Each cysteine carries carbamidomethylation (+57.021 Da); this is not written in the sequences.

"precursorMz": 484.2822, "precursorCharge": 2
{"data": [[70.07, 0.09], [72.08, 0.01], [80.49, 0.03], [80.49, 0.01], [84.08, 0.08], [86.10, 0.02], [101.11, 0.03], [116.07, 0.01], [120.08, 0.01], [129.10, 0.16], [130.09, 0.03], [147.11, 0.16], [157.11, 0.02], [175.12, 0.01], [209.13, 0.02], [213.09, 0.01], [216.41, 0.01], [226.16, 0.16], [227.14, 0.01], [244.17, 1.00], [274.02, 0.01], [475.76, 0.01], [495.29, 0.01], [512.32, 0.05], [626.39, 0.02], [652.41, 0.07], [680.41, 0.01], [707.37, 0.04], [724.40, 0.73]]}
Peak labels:
mz,ion
70.07,Imm-P
84.08,Imm-K-17
86.10,Imm-L/I
101.11,Imm-K
129.10,y1-18
130.09,y1-17
147.11,y1
213.09,int PD
226.16,y2-18
227.14,y2-17
244.17,y2
475.76,p-17^2
495.29,b4-17
512.32,b4
707.37,b6-17
724.40,b6
Top candidate: REIIPDPK, possible; REILPDPK, possible

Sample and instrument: Proteolysis: trypsin. Instrument = Q Exactive HF-X; fragmentation = HCD.